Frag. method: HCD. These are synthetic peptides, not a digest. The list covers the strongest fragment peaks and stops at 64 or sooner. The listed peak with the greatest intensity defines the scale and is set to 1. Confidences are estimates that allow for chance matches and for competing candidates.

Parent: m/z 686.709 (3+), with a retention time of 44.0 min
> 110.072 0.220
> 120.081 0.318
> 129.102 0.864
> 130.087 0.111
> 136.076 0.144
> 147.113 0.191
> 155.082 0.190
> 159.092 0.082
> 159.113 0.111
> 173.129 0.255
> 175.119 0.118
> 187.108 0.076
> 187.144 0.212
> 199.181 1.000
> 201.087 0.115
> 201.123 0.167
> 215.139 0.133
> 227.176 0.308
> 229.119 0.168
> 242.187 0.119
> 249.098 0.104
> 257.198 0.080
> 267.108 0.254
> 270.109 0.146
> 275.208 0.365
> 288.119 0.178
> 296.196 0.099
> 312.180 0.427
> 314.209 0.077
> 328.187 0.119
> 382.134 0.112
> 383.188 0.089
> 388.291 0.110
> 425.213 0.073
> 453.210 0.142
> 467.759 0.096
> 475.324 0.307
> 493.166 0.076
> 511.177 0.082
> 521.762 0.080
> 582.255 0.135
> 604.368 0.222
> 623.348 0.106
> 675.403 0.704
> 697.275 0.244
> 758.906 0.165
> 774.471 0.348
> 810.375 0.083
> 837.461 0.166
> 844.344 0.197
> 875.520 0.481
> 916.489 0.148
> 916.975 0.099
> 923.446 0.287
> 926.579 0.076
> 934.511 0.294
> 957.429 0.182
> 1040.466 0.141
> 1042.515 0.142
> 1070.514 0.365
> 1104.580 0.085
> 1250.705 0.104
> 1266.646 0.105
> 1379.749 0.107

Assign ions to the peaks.
  199.181 a2
  129.102 y1-H2O
  675.403 y6
  875.520 y8
  275.208 y2
  1070.514 b9
  774.471 y7
  120.081 F immonium
  227.176 b2
  475.324 y4
  923.446 b8
  173.129 internal LS-CO
  267.108 internal EH
  604.368 y5
  110.072 H immonium
  187.144 internal LT-CO
  147.113 y1
  288.119 internal AES
  229.119 internal VE
  201.123 internal LS
  758.906 y13++
  270.109 internal AES-H2O
  1042.515 a9
  453.210 internal SVEH
  215.139 internal LT
  242.187 internal LK
  201.087 internal AE
  382.134 internal HED
  159.113 internal SV-CO
  130.087 y1-NH3
  388.291 y3
  1379.749 y12
  1266.646 b11-H2O
  1250.705 y11
  249.098 internal EH-H2O
  296.196 b3-H2O
  511.177 internal EHED
  257.198 y2-H2O
  314.209 b3
  187.108 internal SV

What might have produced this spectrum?
LLSVEHEDFLTVAESLKK
Est. probability: 99%
Lower-ranked matches: nothing close

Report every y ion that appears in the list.
y1, y2, y3, y4, y5, y6, y7, y8, y11, y12 and y13.

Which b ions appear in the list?
b2, b3, b8 and b9.